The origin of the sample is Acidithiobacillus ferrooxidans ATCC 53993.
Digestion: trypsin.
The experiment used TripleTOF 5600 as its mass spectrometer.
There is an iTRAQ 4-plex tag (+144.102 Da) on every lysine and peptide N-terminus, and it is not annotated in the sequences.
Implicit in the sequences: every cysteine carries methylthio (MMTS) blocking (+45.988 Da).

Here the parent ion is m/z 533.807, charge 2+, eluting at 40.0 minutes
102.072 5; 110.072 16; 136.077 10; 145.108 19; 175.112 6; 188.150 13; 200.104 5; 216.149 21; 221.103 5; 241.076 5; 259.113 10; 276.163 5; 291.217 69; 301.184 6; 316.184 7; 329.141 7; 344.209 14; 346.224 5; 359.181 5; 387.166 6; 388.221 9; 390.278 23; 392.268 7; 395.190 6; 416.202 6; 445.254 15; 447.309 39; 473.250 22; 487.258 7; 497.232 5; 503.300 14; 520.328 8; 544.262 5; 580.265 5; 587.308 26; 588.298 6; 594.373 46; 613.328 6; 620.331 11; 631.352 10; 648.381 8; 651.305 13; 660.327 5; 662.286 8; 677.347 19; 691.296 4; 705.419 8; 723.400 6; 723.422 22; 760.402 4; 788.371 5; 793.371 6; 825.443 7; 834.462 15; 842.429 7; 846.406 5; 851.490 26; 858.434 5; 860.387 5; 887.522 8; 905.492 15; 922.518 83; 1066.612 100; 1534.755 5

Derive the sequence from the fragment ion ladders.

The precursor ion (m/z 533.807, charge 2+) has a neutral mass of 1065.599 Da.

y series read C-terminus first; origin at water plus a proton (19.018):
y1 291.217: +272.199 = K(+144.10)
y2 390.278: +99.061 = V
y3 447.309: +57.031 = G
y4 594.373: +147.064 = F
y5 723.422: +129.049 = E
y6 851.490: +128.068 = Q
MH+ - last y ion: 215.12 = A with the terminal +144.10

From a start of one proton (1.007), the b ions read from the N-terminal end:
b1 216.149: +215.142 = A with the terminal +144.10
b2 344.209: +128.060 = Q
b3 473.250: +129.041 = E
b4 620.331: +147.081 = F
b5 677.347: +57.016 = G
Last b ion to MH+ minus water: 371.25 = a gap, perhaps K(+144.10) + V

Match: AQEFGVK, calculated mass 1065.606 Da.

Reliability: near certain, 99%
Assigned peaks: a1+ 188.150, b1+ 216.149, y1+ 291.217, b2+ 344.209, y2+ 390.278, a3+ 445.254, y3+ 447.309, b3+ 473.250, y4+ 594.373, b4+ 620.331, b5-NH3+ 660.327, b5+ 677.347, y5-H2O+ 705.419, y5+ 723.422, y6-NH3+ 834.462, y6+ 851.490